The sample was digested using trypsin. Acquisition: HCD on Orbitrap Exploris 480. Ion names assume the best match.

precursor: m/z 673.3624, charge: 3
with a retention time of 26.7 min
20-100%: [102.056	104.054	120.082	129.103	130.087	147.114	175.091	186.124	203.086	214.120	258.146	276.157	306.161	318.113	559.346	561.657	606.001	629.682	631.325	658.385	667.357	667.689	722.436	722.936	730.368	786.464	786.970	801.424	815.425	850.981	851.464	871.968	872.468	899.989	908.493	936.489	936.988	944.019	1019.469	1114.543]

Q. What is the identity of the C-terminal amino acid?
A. Lysine (K).

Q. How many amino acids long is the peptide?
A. 18 residues.

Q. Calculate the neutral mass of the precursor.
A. 2017.065 Da, which is the difference m/z − 1.00728 multiplied by 3.

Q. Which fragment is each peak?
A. 102.056 [imm(E)], 104.054 [imm(M)], 129.103 [y1-H2O], 130.087 [y1-NH3], 147.114 [y1], 175.091 [a2], 203.086 [b2], 258.146 [y2-H2O], 276.157 [y2], 318.113 [b3], 559.346 [y5], 606.001 [y16^3], 629.682 [y17^3], 658.385 [y12^2], 667.357 [precursor-H2O^3], 667.689 [precursor-NH3^3], 722.436 [y13^2], 722.936 [y13^2 13C], 730.368 [b13^2], 786.464 [y14^2], 786.970 [y14^2 13C], 815.425 [b15^2], 850.981 [y15^2], 871.968 [b16^2], 872.468 [b16^2 13C], 899.989 [y16-NH3^2], 908.493 [y16^2], 936.489 [b17^2], 936.988 [b17^2 13C], 944.019 [y17^2]

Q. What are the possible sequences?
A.
  MADEQKTVATRLDGLLEK | confident